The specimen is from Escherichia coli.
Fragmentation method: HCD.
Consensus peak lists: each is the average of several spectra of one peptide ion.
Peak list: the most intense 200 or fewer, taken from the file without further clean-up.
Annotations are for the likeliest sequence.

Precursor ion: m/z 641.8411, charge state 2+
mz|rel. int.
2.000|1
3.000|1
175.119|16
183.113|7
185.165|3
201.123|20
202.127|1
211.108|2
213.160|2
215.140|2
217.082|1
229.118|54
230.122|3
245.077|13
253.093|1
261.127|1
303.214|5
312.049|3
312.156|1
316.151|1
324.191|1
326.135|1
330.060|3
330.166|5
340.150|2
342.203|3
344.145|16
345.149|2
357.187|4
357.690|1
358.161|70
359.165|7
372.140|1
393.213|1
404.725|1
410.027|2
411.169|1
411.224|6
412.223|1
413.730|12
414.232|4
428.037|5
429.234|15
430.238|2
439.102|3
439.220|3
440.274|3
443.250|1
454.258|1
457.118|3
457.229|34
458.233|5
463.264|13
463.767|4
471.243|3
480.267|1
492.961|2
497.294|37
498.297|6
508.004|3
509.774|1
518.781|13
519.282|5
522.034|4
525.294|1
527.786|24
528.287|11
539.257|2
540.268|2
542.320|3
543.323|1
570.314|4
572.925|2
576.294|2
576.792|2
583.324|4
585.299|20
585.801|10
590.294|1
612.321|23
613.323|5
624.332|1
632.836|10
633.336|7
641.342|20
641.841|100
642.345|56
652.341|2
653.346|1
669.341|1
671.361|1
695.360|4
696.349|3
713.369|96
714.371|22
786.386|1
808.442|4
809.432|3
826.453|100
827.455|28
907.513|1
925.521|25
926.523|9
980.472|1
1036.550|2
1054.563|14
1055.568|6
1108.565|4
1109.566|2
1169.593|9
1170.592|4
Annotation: [(175.119, "y1"), (303.214, "y2"), (440.274, "y3"), (497.294, "y4"), (612.321, "y5"), (713.369, "y6"), (357.187, "y6++"), (826.453, "y7"), (413.730, "y7++"), (925.521, "y8"), (463.264, "y8++"), (1054.563, "y9"), (527.786, "y9++"), (1169.593, "y10"), (585.299, "y10++"), (229.118, "b2"), (358.161, "b3"), (457.229, "b4"), (570.314, "b5"), (671.361, "b6"), (786.386, "b7"), (980.472, "b9"), (1108.565, "b10"), (480.267, "y4-NH3"), (695.360, "y6-H2O"), (696.349, "y6-NH3"), (808.442, "y7-H2O"), (809.432, "y7-NH3"), (404.725, "y7-H2O++"), (907.513, "y8-H2O"), (454.258, "y8-H2O++"), (1036.550, "y9-H2O"), (518.781, "y9-H2O++"), (576.294, "y10-H2O++"), (211.108, "b2-H2O"), (340.150, "b3-H2O"), (439.220, "b4-H2O"), (201.123, "a2"), (330.166, "a3"), (429.234, "a4"), (542.320, "a5"), (632.836, "precursor-H2O++"), (641.841, "precursor++"), (185.165, "int VI-CO"), (213.160, "int VI"), (215.140, "int IT"), (217.082, "int TD"), (245.077, "int DE"), (324.191, "int EVI-H2O"), (326.135, "int DEV-H2O"), (342.203, "int EVI"), (344.145, "int DEV"), (411.169, "int TDGH"), (443.250, "int EVIT"), (202.127, "a2 13C"), (230.122, "b2 13C"), (345.149, "int DEV 13C"), (357.690, "y6++ 13C"), (359.165, "b3 13C"), (414.232, "y7++ 13C"), (430.238, "a4 13C"), (458.233, "b4 13C"), (463.767, "y8++ 13C"), (498.297, "y4 13C"), (519.282, "y9-H2O++ 13C"), (528.287, "y9++ 13C"), (543.323, "a5 13C"), (576.792, "y10-H2O++ 13C"), (585.801, "y10++ 13C"), (613.323, "y5 13C"), (633.336, "precursor-H2O++ 13C"), (642.345, "precursor++ 13C"), (714.371, "y6 13C"), (827.455, "y7 13C"), (926.523, "y8 13C"), (1055.568, "y9 13C"), (1109.566, "b10 13C"), (1170.592, "y10 13C")]
What it could be:
- LDEVITDGHKR - secure
Mods: none | Molecular formula: C54H91N17O19 | Matched intensity: 92% | Bonds covered: 10 of 10 | Order taken from the database: none